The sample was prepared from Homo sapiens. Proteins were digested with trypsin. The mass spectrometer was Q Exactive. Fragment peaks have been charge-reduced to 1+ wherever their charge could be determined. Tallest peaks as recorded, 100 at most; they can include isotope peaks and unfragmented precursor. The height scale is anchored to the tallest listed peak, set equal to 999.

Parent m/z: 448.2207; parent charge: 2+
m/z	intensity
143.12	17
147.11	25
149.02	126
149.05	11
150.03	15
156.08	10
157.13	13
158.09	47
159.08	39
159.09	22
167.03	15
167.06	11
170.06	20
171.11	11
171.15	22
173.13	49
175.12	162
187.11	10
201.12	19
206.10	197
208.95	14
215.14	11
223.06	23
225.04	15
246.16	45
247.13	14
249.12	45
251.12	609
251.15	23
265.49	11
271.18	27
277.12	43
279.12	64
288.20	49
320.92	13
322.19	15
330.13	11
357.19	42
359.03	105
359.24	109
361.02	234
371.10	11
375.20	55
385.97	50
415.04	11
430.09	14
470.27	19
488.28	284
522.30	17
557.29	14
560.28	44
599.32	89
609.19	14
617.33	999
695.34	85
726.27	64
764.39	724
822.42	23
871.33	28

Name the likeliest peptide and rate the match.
{"MFEEALR": "99%"}

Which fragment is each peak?
* 175.12 = y1+
* 288.20 = y2+
* 359.24 = y3+
* 488.28 = y4+
* 617.33 = y5+
* 764.39 = y6+
* 279.12 = b2+
* 158.09 = y1-NH3+
* 271.18 = y2-NH3+
* 470.27 = y4-H2O+
* 599.32 = y5-H2O+
* 251.12 = a2+
* 249.12 = internal-FE-CO
* 277.12 = internal-FE
* 330.13 = internal-EEA

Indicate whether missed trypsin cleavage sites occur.
No.